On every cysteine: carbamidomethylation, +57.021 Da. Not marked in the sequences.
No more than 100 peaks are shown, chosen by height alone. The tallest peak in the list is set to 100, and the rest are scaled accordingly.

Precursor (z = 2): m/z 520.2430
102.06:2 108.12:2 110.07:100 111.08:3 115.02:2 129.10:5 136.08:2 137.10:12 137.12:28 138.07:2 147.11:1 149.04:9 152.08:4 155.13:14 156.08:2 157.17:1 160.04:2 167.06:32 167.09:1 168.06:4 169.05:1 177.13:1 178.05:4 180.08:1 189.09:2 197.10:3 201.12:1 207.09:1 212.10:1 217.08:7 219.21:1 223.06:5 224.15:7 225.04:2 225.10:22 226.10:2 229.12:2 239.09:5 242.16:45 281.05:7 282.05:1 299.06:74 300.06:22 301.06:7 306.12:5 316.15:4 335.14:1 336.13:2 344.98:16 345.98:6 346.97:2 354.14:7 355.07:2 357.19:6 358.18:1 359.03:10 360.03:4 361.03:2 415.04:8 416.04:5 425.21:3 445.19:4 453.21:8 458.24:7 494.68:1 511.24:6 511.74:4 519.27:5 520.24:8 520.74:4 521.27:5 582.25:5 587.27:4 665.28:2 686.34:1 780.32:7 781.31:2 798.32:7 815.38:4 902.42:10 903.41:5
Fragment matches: 155.13: y1+ +K[Label:13C(6)15N(2)] | 242.16: y2+ +S | 357.19: y3+ +D | 458.24: y4+ +T | 587.27: y5+ +E | 686.34: y6+ +V | 815.38: y7+ +E | 902.42: y8+ +S | 225.10: b2+ +HS | 354.14: b3+ +E | 453.21: b4+ +V | 582.25: b5+ +E | 798.32: b7+ +TD | 137.12: y1-H2O+ | 224.15: y2-H2O+ | 207.09: b2-H2O+ | 336.13: b3-H2O+ | 665.28: b6-H2O+ | 780.32: b7-H2O+ | 197.10: a2+ | 425.21: a4+ | 511.24: precursor-H2O++ | 520.24: precursor++ | 189.09: int. SE-CO | 201.12: int. EV-CO | 217.08: int. SE | 229.12: int. EV | 316.15: int. SEV | 445.19: int. SEVE | 102.06: E immonium | 110.07: H immonium | 111.08: H immonium isotope | 226.10: b2+ isotope | 511.74: precursor-H2O++ isotope | 520.74: precursor++ isotope | 903.41: y8+ isotope
Top candidate: HSEVETDSK[Label:13C(6)15N(2)] (0.99)
Modifications: a heavy SILAC label on K9
Protein match: Cell growth-regulating nucleolar protein (LYAR, Q9NX58)
Organism: Homo sapiens
Observed mass: 1038.471 Da
Residues the ladder does not order: none

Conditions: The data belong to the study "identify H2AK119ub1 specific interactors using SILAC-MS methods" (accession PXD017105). This one is from Homo sapiens. Sample details: strain: HEK293T; material: nuclear extract pull-down; extract: mononucleosome pull-down, in-gel digest; bait: H2AK119ub1 mononucleosome and unmodified H2A mononucleosome mixed. Peptides were generated by digestion with trypsin. Spectra from Q Exactive, fragmentation method HCD.